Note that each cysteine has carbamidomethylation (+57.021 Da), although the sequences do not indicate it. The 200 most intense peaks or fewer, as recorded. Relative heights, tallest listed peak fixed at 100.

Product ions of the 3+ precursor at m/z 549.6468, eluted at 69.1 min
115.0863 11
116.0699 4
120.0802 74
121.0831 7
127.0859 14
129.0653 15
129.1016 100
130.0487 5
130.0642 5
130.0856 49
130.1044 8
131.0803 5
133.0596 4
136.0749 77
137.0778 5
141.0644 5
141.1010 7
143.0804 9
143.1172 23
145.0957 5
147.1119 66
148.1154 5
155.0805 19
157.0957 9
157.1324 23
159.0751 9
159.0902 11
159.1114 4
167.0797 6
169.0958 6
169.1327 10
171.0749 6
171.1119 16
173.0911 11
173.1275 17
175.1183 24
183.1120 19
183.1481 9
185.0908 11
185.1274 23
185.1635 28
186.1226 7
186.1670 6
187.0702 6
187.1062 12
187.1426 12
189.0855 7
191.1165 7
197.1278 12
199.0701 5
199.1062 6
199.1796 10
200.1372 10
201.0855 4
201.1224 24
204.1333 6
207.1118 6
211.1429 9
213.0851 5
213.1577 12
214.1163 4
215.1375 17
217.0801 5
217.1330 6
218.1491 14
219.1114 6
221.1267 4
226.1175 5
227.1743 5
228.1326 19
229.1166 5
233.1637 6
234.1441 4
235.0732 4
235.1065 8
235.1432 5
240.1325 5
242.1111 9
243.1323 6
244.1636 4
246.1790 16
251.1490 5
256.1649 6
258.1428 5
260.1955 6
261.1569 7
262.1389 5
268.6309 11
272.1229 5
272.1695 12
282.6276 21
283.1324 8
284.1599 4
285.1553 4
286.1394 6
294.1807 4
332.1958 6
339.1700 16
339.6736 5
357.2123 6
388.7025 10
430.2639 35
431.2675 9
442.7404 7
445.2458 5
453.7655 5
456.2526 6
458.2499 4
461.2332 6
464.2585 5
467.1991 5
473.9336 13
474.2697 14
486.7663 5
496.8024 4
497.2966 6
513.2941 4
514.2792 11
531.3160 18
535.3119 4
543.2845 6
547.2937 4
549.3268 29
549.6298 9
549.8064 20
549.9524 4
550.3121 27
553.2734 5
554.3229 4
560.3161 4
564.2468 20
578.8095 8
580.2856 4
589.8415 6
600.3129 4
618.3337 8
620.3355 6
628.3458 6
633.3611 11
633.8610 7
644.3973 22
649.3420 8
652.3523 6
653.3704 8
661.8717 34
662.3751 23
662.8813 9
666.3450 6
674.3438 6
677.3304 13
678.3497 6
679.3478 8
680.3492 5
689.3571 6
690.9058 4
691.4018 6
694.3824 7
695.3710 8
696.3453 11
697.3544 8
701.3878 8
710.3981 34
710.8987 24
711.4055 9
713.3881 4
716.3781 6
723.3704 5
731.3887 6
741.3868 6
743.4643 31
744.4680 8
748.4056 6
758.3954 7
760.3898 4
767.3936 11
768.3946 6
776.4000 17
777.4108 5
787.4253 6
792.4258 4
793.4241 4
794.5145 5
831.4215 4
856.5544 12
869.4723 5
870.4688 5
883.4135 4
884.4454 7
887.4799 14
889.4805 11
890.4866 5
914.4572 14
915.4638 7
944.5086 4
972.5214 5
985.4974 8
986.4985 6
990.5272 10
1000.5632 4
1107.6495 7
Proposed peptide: GAVPGSAGGHLVITPSVK
Match confidence: high
Competing matches: n/a
Mods: none; Chemical formula: C73H123N21O22; Calculated monoisotopic mass: 1645.9152 Da; Error: +2.1 ppm; Share of listed intensity explained: 30%; Cleavages seen: 13 of 17; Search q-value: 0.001; Precursor neutral mass: 1645.919 Da
Fragment ions: 129.10 [y1-H2O], 147.11 [y1], 130.09 [y1-NH3], 430.26 [y4], 661.87 [y14++], 710.40 [y15++], 743.46 [y7], 710.90 [y15++ 13C], 662.38 [y14++ 13C], 644.40 [y6], 228.13 [b3], 531.32 [y5], 246.18 [y2], 129.07 [b2], 474.27 [y15+++ 13C], 473.93 [y15+++], 856.55 [y8], 514.28 [y5-NH3], 633.36 [y13++], 200.14 [a3], 711.41 [y15++ 13C2], 431.27 [y4 13C], 242.11 [int(PGS)], 662.88 [y14++ 13C2], 744.47 [y7 13C], 1107.65 [y11], 633.86 [y13++ 13C], 286.14 [int(TPS)], 589.84 [y12++], 148.12 [y1 13C], 284.16 [int(PSV)], 513.29 [y5-H2O], 554.32 [y11++]

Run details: Cleavage enzyme: trypsin. Tandem mass spectra were obtained on Q Exactive Plus by means of HCD fragmentation.